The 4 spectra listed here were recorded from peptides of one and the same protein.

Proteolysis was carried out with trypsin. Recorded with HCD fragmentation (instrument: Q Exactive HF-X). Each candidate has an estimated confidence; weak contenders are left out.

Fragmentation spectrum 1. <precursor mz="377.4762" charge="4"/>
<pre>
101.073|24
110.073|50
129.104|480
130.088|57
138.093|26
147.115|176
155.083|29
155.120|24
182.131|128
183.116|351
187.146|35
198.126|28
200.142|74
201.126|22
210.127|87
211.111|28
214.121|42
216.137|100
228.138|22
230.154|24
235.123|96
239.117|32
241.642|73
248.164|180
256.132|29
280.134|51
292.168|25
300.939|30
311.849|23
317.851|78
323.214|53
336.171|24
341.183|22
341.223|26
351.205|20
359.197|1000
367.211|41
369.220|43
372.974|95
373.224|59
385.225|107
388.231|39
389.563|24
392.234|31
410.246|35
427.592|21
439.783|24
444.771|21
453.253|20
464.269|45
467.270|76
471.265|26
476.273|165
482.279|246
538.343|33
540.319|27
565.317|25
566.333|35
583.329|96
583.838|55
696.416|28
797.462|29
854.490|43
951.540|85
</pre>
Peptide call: QVLSKPGTITPHTK [99%]
Labelled peaks: a1 101.073, imm H 110.073, y1-18 129.104, y1-17 130.088, y1 147.115, PG internal 155.083, LS-18 internal 183.116, SK-18 internal 198.126, a2 200.142, LS internal 201.126, b2-18 210.127, b2-17 211.111, SK internal 216.137, b2 228.138, y2-18 230.154, PH internal 235.123, HT internal 239.117, y4^2 241.642, y2 248.164, PGT internal 256.132, y5^2 292.168, y9^3 317.851, b3-18 323.214, TPH internal 336.171, b3 341.223, y3-18 367.211, PGTI internal 369.220, precursor-18^4 372.974, precursor-17^4 373.224, y3 385.225, y11^3 389.563, b4-18 410.246, y4-18 464.269, y9-18^2 467.270, y9^2 476.273, y4 482.279, b5-18 538.343, y10^2 540.319, y5-18 565.317, y5 583.329, y11^2 583.838, y6 696.416, y7 797.462, y8 854.490, y9 951.540

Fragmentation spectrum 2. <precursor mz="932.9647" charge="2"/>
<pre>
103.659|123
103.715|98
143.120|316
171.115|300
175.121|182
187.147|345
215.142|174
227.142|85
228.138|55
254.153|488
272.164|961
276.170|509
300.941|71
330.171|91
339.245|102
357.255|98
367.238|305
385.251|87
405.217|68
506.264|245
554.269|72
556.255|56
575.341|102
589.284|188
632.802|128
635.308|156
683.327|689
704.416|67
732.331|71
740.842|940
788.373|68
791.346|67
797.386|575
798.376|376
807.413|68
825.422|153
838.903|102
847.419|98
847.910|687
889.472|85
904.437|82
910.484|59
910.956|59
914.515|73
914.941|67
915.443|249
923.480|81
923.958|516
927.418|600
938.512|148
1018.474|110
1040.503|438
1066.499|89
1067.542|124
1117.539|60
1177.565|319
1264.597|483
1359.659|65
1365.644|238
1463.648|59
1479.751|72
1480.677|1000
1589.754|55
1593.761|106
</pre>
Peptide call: GITIN[+0.9840]TSHIEYETETR [99%]
Labelled peaks: a2 143.120, b2 171.115, y1 175.121, IT-28 internal 187.147, IT internal 215.142, b3-18 254.153, b3 272.164, y2 276.170, TIN[+0.9840] internal 330.171, a4 357.255, b4-18 367.238, b4 385.251, y3 405.217, y4 506.264, y9^2 589.284, y10^2 632.802, y5 635.308, y11^2 683.327, y12-17^2 732.331, y12^2 740.842, y13-18^2 788.373, y13^2 797.386, y6 798.376, b8-18 807.413, b8 825.422, y14-18^2 838.903, y14^2 847.910, precursor-18^2 923.958, y7 927.418, b9 938.512, y8 1040.503, b10 1067.542, y9 1177.565, y10 1264.597, b12 1359.659, y11 1365.644, y12-17 1463.648, y12 1480.677, b14 1589.754, y13 1593.761

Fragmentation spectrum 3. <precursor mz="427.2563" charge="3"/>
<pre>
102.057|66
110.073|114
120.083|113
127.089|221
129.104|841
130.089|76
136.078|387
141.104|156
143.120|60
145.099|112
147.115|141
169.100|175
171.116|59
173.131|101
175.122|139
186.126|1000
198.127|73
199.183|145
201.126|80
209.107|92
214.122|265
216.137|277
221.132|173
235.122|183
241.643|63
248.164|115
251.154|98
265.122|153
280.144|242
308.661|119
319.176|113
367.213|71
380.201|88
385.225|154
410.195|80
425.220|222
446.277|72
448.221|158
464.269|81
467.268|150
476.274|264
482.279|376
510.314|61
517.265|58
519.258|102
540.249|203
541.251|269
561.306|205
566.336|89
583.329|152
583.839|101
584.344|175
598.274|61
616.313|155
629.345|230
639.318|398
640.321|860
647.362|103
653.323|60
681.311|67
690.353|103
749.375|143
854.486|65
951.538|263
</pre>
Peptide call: LSKPGTITPHTK [99%]
Labelled peaks: imm H 110.073, y1-18 129.104, y1-17 130.089, y1 147.115, a2 173.131, b2 201.126, y4^2 241.643, y2 248.164, y3-18 367.213, y3 385.225, y4-18 464.269, y9-18^2 467.268, y9^2 476.274, y4 482.279, b6-18 566.336, y5 583.329, y11^2 583.839, b6 584.344, y8 854.486, y9 951.538

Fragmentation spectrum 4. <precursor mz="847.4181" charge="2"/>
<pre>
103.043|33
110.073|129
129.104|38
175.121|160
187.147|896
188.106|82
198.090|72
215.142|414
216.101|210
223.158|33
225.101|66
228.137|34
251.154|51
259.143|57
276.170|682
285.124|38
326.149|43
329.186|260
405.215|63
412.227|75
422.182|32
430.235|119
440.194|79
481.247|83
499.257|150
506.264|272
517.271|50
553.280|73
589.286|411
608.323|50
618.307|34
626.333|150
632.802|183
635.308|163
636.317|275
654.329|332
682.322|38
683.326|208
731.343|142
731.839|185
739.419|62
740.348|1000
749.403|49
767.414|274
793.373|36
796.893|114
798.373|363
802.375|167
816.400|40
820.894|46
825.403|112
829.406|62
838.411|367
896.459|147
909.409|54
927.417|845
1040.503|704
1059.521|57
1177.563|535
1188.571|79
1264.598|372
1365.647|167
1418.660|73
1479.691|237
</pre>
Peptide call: TINTSHIEYETETR [99%]
Labelled peaks: imm H 110.073, y1 175.121, a2 187.147, NT-28 internal 188.106, NT-18 internal 198.090, b2 215.142, NT internal 216.101, HI-28 internal 223.158, SH internal 225.101, IN internal 228.137, HI internal 251.154, y2-17 259.143, y2 276.170, TSH internal 326.149, b3 329.186, y3 405.215, b4-18 412.227, b4 430.235, NTSH internal 440.194, b5-18 499.257, y4 506.264, b5 517.271, y9^2 589.286, a6 626.333, y10^2 632.802, y5 635.308, b6-18 636.317, b6 654.329, y11^2 683.326, y12-18^2 731.343, y12-17^2 731.839, a7 739.419, y12^2 740.348, b7-18 749.403, b7 767.414, y13^2 796.893, y6 798.373, precursor-18^2 838.411, b8 896.459, y7-18 909.409, y7 927.417, y8 1040.503, b9 1059.521, y9 1177.563, b10 1188.571, y10 1264.598, y11 1365.647, b12 1418.660, y12 1479.691

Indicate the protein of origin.
Elongation factor Tu (tuf, A0A2R7ZTT3, Carnobacterium divergens).

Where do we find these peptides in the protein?
GITINTSHIEYETETR (60-75), TINTSHIEYETETR (62-75), QVLSKPGTITPHTK (292-305), LSKPGTITPHTK (294-305).

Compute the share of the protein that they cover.
The coverage comes to 30 of 395 residues, or 8%.